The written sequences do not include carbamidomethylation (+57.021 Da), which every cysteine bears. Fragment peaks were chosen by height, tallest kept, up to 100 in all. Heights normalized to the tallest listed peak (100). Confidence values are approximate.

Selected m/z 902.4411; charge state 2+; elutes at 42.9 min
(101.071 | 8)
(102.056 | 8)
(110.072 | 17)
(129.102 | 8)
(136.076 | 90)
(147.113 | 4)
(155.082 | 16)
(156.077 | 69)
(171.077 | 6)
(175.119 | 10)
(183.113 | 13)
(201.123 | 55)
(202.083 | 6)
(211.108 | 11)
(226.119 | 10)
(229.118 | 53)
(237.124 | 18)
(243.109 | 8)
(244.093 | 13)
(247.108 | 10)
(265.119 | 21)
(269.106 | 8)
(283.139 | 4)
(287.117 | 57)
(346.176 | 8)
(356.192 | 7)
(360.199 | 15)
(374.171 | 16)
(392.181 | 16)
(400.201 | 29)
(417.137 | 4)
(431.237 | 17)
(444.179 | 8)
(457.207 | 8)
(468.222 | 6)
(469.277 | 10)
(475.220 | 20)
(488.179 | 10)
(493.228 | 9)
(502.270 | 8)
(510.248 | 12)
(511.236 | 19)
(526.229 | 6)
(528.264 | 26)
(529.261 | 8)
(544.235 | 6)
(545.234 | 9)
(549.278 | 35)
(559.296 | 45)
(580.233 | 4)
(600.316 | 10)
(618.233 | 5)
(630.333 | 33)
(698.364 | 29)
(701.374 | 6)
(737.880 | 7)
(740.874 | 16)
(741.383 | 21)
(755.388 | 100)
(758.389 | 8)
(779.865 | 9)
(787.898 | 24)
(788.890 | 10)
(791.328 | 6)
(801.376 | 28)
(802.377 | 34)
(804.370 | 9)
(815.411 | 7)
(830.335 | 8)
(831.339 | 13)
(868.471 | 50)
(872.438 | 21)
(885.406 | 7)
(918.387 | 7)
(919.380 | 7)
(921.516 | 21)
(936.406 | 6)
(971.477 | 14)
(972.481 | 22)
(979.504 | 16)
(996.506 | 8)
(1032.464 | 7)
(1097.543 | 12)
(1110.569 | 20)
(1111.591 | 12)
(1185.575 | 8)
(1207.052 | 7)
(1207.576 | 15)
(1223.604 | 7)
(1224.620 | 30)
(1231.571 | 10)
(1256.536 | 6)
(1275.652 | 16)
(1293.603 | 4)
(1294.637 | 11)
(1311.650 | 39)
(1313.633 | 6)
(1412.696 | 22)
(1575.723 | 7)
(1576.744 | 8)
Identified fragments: y1 at 156.077, y2 at 287.117, y3 at 400.201, y4 at 528.264, y6 at 698.364, y7 at 755.388, y8 at 868.471, y10 at 1110.569, y11 at 1224.620, y12 at 1311.650, y13 at 1412.696, b2 at 229.118, b3 at 392.181, b4 at 493.228, b8 at 936.406, y2-H2O at 269.106, y4-H2O at 510.248, y4-NH3 at 511.236, y9-NH3 at 979.504, y11-NH3 at 1207.576, y14-NH3++ at 779.865, b2-H2O at 211.108, b3-H2O at 374.171, b4-H2O at 475.220, b7-NH3 at 791.328, b8-H2O at 918.387, b8-NH3 at 919.380, b9-NH3 at 1032.464, a1 at 102.056, a2 at 201.123, internal SN at 202.083, internal YT-CO at 237.124, internal NQ at 243.109, internal YT-H2O at 247.108, internal YT at 265.119, internal NQL at 356.192, imm Q at 101.071, imm H at 110.072, imm Y at 136.076
ID: EVYTSNNQLGGIQIMH
P(correct): 0.99
Other contenders: none close
Calculated mass: 1802.8621 Da
Mass error: +3.1 ppm
Intensity explained: 56%
Backbone bonds with an ion: 12 of 15
From protein: Acetyl-CoA carboxylase 1 (ACACA, Q13085)
Organism: Homo sapiens
Observed mass: 1802.868 Da

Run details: Species sampled: Homo sapiens. Conditions of this sample: strain: HEK293T; medium: DMEM with 10% fetal calf serum and 2 mM glutamine; method: Q Exactive, HCD, label-free. MS2 fragmentation method: HCD.